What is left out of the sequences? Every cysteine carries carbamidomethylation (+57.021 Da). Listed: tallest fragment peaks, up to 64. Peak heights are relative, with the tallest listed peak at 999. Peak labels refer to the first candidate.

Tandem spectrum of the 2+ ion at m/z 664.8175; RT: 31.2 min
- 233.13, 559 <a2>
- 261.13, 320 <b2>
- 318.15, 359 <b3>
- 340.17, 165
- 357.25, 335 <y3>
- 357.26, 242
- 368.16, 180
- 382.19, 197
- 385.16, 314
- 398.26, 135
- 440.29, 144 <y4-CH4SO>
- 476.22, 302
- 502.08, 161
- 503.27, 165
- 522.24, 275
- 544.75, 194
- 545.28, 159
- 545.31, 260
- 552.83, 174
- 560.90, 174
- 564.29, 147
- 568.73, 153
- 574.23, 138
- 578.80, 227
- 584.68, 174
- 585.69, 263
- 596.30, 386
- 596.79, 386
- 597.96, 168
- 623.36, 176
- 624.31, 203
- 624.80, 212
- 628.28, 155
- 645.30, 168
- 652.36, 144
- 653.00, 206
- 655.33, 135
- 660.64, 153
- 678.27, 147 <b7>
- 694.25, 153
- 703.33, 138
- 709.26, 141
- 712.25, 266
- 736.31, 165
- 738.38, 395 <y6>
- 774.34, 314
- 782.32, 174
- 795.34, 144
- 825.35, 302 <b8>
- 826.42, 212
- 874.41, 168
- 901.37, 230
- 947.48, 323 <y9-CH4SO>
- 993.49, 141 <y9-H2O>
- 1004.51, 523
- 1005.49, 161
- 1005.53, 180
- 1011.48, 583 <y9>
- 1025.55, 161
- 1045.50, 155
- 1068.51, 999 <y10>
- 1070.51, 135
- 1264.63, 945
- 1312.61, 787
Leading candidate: M[Oxidation]IGGESSFM[Oxidation]PLK (prob. 0.99)
Modified residues: oxidation on M1 and oxidation on M9; Calculated monoisotopic mass: 1327.6152 Da; Error: +3.9 ppm; Explained intensity: 28%; Bond coverage: 6 of 11; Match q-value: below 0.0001; From protein: Protein translocase subunit SecY (secY, A0A0H3C710); Location: 260-271; Species: Caulobacter vibrioides; Observed mass: 1327.620 Da

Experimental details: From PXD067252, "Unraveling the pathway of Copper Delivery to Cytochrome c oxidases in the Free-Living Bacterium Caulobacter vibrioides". Organism of origin: Caulobacter vibrioides NA1000. Conditions of this sample: strain: NA1000; material: whole cells. Protein digestion was performed with trypsin. MS instrument: timsTOF Pro.